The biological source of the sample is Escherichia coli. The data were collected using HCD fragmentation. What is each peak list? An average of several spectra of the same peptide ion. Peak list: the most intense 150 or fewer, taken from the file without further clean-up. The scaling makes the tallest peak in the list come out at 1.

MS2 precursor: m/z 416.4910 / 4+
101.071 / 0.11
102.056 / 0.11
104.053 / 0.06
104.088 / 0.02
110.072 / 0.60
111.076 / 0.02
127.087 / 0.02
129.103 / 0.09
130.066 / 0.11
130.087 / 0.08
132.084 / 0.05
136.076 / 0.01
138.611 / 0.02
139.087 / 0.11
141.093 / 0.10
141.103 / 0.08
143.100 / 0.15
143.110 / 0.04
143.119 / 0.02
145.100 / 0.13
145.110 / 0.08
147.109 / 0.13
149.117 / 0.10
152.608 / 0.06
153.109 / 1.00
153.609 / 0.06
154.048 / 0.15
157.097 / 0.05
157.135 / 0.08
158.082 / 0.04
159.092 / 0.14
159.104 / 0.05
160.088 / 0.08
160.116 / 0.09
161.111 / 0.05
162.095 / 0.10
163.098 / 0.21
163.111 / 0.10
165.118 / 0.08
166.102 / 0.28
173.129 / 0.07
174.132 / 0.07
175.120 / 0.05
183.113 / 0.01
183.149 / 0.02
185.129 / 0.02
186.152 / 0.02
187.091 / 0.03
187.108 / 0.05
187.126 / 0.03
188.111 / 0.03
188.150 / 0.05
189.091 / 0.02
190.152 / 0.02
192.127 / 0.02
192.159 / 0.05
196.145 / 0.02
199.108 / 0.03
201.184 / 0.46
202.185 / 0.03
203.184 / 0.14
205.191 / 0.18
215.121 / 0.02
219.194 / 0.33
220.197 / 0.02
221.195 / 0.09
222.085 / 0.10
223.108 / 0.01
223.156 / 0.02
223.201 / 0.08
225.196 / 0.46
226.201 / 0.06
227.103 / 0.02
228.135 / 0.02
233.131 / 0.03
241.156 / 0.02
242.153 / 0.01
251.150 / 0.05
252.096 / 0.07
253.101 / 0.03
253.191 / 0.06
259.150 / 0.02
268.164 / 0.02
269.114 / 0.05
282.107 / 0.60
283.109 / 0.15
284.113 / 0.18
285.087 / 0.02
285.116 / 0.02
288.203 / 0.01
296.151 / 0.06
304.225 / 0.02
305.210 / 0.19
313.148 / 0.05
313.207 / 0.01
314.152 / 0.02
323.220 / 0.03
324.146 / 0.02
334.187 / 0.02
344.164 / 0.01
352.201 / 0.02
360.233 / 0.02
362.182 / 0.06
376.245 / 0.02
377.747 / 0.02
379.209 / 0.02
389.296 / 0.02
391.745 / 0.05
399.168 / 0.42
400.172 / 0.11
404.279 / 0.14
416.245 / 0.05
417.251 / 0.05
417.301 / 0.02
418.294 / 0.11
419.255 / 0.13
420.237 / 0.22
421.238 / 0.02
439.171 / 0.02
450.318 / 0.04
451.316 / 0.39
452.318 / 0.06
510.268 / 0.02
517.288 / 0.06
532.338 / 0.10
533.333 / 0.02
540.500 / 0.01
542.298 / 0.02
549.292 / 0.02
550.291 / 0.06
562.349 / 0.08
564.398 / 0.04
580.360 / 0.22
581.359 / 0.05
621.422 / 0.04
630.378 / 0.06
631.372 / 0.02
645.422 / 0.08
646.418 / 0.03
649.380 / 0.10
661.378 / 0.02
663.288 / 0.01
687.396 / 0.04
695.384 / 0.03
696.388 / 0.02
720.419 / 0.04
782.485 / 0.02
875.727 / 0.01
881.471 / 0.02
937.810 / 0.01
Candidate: [+304.2054]-VQLHWDEK[+304.2054] [secure]
Mods: an iTRAQ 8-plex tag on the N-terminus and an iTRAQ 8-plex tag on K8
Calculated mass: 1661.9351 Da
Share of listed intensity explained: 20%
From protein: Leucine--tRNA ligase (leuS, P07813)
Organism: Escherichia coli
Stretches of unproven order: none
Ions assigned:
101.071: immonium Q
102.056: immonium E
110.072: immonium H
111.076: immonium H isotope
159.092: immonium W
305.210: whole tag
391.745: b4 2+
404.279: b1
451.316: y1
452.318: y1 isotope
532.338: b2
533.333: b2 isotope
542.298: b6 2+
562.349: y2-H2O
580.360: y2
581.359: y2 isotope
645.422: b3
646.418: b3 isotope
695.384: y3
696.388: y3 isotope
782.485: b4
881.471: y4